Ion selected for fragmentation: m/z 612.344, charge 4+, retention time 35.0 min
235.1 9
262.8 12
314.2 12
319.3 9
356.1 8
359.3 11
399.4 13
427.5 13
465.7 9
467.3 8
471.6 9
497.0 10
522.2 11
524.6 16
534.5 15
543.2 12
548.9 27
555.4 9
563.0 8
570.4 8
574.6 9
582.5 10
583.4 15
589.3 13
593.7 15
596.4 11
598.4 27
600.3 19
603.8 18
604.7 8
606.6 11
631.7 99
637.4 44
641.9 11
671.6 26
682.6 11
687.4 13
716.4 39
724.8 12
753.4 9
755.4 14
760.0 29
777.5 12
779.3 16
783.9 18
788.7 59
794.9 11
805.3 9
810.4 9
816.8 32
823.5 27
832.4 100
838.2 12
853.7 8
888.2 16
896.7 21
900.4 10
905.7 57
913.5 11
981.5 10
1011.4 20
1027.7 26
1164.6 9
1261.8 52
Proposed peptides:
* GQKLPIFSGSGLPHNELALQIAR (secure, 99%)
Monoisotopic mass: 2445.3492 Da
Share of listed intensity explained: 58%
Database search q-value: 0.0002
Precursor neutral mass: 2445.347 Da
Fragment matches: 262.8 = b(5)++, 314.2 = b(3)+, 319.3 = b(6)++, 359.3 = y(3)+, 399.4 = a(4)+, 427.5 = b(4)+ or b(8)-H2O++, 555.4 = y(16)+++ or b(16)+++, 582.5 = y(5)-H2O+, 593.7 = b(12)++, 600.3 = y(5)+, 631.7 = y(11)++, 637.4 = b(6)+, 641.9 = b(13)++ or y(18)+++, 671.6 = y(6)+, 716.4 = y(13)++, 760.0 = y(14)++, 788.7 = y(15)++, 832.4 = y(16)++ or b(16)++, 853.7 = b(8)-H2O+, 896.7 = y(8)-NH3+ or y(17)-H2O++, 905.7 = y(17)++, 913.5 = y(8)+, 1027.7 = y(9)+, 1164.6 = y(10)+, 1261.8 = y(11)+

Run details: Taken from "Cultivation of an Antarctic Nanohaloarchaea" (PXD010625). Experimental condition: run type: fraction series; organism: Candidatus Nanohaloarchaeum antarcticus with Halorubrum lacusprofundi (enrichment co-culture); material: cells (whole cell protein extract); extract: SDS-PAGE gel slice, in-gel trypsin digest; fraction: gel slice 52-95 kDa. Proteolysis was carried out with trypsin. Instrument of acquisition: Orbitrap Fusion Lumos. Fragment masses are of low resolution, good to about 0.5 m/z.